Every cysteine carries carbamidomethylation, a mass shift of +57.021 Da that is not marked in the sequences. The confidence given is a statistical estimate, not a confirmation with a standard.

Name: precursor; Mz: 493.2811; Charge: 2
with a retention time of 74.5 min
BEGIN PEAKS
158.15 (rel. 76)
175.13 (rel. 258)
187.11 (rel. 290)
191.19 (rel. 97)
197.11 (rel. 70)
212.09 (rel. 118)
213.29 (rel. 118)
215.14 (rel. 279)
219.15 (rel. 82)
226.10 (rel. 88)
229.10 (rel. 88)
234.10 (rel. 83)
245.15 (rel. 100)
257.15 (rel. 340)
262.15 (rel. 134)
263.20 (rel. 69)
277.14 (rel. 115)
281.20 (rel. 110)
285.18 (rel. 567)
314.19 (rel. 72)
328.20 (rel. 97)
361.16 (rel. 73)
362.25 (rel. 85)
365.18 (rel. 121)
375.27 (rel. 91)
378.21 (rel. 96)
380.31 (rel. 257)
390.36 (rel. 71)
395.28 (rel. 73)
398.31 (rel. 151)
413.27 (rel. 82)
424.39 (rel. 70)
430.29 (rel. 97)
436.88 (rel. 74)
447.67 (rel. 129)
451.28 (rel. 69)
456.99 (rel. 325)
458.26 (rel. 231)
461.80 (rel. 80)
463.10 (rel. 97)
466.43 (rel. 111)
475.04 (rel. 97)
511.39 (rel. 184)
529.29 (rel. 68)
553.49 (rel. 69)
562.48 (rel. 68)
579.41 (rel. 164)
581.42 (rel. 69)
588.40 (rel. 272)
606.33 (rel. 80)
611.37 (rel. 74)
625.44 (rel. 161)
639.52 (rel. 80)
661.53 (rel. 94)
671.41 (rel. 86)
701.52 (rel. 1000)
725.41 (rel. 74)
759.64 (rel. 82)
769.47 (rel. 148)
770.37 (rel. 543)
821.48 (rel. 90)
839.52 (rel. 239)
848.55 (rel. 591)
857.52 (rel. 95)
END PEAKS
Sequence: HFIINVDK
Confidence: 0.99
Modifications: none
Chemical formula: C46H72N12O12
Error: +8.5 ppm
Intensity explained: 44%
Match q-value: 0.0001
Measured neutral mass: 984.548 Da
Identified fragments:
y2-NH3	245.15
a2	257.15
y2	262.15
b2	285.18
y3	361.16
b3-H2O	380.31
b3	398.31
y4-NH3	458.26
b4	511.39
y5	588.40
b5	625.44
y6	701.52
b7-H2O	821.48
b7	839.52
y7	848.55

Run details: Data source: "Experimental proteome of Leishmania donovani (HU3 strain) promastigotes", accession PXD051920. Sample from Leishmania donovani. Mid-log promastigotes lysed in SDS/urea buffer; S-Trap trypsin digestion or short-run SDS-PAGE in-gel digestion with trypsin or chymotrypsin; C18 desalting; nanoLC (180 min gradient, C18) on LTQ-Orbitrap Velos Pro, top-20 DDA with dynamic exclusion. Protein cleavage by trypsin. MS instrument: LTQ Orbitrap Velos. The fragment scans are low resolution (about ±0.5 m/z).